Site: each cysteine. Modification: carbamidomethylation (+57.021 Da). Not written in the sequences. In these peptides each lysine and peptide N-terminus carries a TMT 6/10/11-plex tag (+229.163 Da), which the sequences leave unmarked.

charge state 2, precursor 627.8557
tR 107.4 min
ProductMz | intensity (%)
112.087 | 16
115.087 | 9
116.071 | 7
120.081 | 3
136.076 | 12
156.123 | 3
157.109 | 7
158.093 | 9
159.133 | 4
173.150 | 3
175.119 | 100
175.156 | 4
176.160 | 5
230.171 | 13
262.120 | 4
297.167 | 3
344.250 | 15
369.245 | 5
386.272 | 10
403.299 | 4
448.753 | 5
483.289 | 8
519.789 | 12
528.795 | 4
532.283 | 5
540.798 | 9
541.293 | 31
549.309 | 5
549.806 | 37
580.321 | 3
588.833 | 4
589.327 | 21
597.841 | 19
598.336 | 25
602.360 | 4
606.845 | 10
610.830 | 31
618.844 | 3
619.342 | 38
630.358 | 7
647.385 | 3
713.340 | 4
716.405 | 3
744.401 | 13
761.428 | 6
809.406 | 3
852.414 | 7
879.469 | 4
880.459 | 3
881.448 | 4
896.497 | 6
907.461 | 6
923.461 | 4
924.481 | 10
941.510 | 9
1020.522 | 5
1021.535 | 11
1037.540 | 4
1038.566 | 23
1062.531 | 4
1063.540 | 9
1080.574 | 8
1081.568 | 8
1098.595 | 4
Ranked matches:
1) RNFNYRR (prob. 0.98)
Modified residues: only the fixed ones
Error: +1.9 ppm
Share of listed intensity explained: 40%
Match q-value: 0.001
Neutral mass: 1253.697 Da
Order taken from the database: N2-F3, Y5-R6
Fragment matches: 175.119 y1, 619.342 p-NH3^2+, 112.087 immonium R-NH3, 230.171 tag ion, 744.401 b4-NH3, 136.076 immonium Y, 386.272 b1, 540.798 b6^2+, 158.093 y1-NH3, 483.289 b2-NH3, 630.358 b3-NH3, 852.414 y6-NH3, 157.109 y1-H2O, 907.461 b5-NH3, 761.428 b4, 532.283 b6-NH3^2+, 647.385 b3, 120.081 immonium F

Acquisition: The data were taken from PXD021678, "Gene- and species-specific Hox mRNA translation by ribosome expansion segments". Sample organism: Mus musculus. Recorded for this sample: strain: C3H/10T1/2; material: cell lysate; extract: 4xS1m aptamer RNA pulldown, RNase A eluate. Enzyme: trypsin. The measurements used LTQ Orbitrap Elite as the mass spectrometer and HCD for fragmentation.